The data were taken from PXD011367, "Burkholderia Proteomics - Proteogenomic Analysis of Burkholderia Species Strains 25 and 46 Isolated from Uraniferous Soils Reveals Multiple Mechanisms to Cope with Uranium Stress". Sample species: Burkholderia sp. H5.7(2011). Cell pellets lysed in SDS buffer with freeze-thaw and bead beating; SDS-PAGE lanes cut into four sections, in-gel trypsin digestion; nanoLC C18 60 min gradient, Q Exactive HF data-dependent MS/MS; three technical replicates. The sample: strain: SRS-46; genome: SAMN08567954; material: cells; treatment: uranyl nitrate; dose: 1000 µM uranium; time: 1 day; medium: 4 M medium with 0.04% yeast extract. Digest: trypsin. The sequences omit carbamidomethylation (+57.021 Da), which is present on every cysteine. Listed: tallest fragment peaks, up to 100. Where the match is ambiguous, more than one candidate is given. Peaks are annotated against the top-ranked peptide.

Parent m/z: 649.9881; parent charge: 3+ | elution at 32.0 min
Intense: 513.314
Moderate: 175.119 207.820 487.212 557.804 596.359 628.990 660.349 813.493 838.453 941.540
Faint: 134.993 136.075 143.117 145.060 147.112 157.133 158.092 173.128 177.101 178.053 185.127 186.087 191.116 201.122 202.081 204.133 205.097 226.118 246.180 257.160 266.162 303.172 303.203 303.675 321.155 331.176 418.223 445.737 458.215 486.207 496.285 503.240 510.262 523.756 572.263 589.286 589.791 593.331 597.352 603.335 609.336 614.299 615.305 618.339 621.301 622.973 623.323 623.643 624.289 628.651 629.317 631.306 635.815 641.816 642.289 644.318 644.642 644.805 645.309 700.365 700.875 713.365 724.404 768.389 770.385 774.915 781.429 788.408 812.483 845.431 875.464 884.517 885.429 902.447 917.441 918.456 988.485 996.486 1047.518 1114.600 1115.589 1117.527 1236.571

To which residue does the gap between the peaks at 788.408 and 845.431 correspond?
Peak-to-peak difference 57.023; matches glycine (G), residue mass 57.021.

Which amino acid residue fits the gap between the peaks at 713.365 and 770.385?
The interval measures 57.020 and matches glycine (G), residue mass 57.021.

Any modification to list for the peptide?
Reportable modification: yes; oxidation on M14.

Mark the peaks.
* 175.119 = y1 +R
* 303.172 = y2 +Q
* 513.314 = y4 +PL
* 257.160 = y4^2
* 660.349 = y5 +M[Oxidation]
* 788.408 = y6 +Q
* 845.431 = y7 +G
* 902.447 = y8 +G
* 589.791 = y10^2 +FE
* 145.060 = b2 +SG
* 202.081 = b3 +G
* 486.207 = b5 +FH
* 614.299 = b6 +K
* 713.365 = b7 +V
* 770.385 = b8 +G
* 523.756 = b10^2 +FE
* 644.805 = b13^2 +GGQ
* 158.092 = y1-NH3
* 496.285 = y4-NH3
* 724.404 = y6-CH4SO
* 781.429 = y7-CH4SO
* 838.453 = y8-CH4SO
* 885.429 = y8-NH3
* 572.263 = b12-NH3^2
* 458.215 = a5
* 628.651 = parent-CH4SO^3
* 644.318 = parent-NH3^3

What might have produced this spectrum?
SGGFHKVGFEGGQM[Oxidation]PLQR, 99%

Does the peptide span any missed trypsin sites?
1, C-terminal to K6.

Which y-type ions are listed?
y1, y2, y4, y5, y6, y7, y8 and y10.

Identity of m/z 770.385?
The peak at m/z 770.385 is b8: the first 8 residues (SGGFHKVG), charge 1+.

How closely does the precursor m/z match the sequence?
Error in ppm: +0.2 (calculated m/z 649.9880).